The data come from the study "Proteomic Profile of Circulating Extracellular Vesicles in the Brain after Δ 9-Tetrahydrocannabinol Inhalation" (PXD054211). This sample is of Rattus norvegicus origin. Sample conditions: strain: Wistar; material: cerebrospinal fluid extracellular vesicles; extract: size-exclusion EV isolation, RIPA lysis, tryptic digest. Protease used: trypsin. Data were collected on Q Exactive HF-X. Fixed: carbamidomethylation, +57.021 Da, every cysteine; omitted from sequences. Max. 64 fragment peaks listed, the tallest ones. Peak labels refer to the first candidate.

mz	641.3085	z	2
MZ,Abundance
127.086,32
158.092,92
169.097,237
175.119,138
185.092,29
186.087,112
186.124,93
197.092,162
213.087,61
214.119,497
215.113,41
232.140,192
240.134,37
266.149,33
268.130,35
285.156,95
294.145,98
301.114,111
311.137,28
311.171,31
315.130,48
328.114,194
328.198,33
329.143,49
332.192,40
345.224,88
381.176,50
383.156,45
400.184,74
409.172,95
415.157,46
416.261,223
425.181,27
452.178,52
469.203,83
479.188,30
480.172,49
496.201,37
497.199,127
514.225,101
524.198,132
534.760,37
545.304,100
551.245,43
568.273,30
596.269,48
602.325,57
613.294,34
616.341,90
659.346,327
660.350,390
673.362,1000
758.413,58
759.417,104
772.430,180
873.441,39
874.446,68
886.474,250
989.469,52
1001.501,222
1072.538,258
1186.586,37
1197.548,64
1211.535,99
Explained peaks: none made
Top candidate: not identified